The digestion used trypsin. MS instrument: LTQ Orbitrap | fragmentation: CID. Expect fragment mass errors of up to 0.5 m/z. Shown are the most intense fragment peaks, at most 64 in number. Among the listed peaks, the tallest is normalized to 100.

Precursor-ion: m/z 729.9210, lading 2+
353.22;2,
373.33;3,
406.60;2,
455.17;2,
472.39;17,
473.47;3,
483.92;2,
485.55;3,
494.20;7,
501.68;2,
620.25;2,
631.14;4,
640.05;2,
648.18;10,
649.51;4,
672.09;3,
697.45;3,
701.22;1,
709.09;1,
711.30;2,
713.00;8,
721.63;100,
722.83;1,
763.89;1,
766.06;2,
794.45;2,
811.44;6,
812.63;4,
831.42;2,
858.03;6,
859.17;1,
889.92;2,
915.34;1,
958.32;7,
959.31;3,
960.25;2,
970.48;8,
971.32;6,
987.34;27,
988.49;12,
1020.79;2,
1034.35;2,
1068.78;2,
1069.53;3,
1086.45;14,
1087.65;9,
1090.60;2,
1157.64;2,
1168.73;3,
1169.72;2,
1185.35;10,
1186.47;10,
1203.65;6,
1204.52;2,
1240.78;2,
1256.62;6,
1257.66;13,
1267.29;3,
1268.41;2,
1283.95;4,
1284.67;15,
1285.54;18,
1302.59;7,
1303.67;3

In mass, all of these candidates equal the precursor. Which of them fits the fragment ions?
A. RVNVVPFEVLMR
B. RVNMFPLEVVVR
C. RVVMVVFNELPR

It's B: RVNMFPLEVVVR. Compare the matched b and y ions: 6 for A, 15 for B and 5 for C.

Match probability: 99%
What each peak is:
721.63,parent-17^2
987.34,b8
1285.54,y11-17
472.39,y4
1284.67,b11
1086.45,b9
988.49,b8 13C
1185.35,b10
648.18,b5
1087.65,b9 13C
970.48,b8-17
958.32,y8
1302.59,y11
1256.62,a11
811.44,y7
1203.65,y10
971.32,b8-17 13C
631.14,b5-17
1303.67,y11 13C
473.47,y4 13C
959.31,y8 13C
1069.53,b9-17
697.45,y6-17
353.22,b3-17
455.17,y4-17
1204.52,y10 13C